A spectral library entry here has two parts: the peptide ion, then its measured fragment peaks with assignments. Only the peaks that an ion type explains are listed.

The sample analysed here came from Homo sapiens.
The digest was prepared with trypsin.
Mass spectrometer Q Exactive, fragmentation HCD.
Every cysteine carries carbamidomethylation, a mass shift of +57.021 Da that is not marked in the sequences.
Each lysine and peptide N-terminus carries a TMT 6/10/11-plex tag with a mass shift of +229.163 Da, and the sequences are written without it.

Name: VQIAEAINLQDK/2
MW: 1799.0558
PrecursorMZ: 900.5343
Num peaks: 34
201.087 3 internal AE
228.135 3 internal IN
230.170 100 intact tag
242.150 3 internal QI
272.124 3 internal AEA
301.244 25 a1
329.239 38 b1
376.276 63 y1
429.302 6 a2
457.297 52 b2
491.302 13 y2
542.387 11 a3
570.382 23 b3
602.337 1 y3-17
613.425 1 a4
619.362 14 y3
641.419 14 b4
732.445 9 y4
742.464 1 a5
770.461 25 b5
829.464 2 y5-17
841.499 25 b6
846.488 16 y5
954.582 12 b7
959.572 8 y6
1030.611 7 y7
1068.633 9 b8
1159.654 5 y8
1181.707 3 b9
1230.690 11 y9
1343.773 4 y10
1424.797 4 b11
1425.793 6 b11 M+1
1471.834 6 y11
Est. probability: 0.99

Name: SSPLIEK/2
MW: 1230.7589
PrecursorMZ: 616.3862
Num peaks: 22
183.149 2 internal PL-28
211.144 7 internal PL
230.170 100 intact tag
289.207 13 a1
298.176 3 internal SPL
317.202 27 b1
376.240 19 a2
376.275 56 y1
386.223 7 b2-18
404.234 33 b2
414.775 2 y5^2+
505.318 27 y2
586.375 10 a4
607.381 6 parent-18^2+
614.371 29 b4
618.402 23 y3
699.457 3 a5
727.452 15 b5
731.490 3 y4
828.540 37 y5
856.494 13 b6
915.571 15 y6
Est. probability: 0.99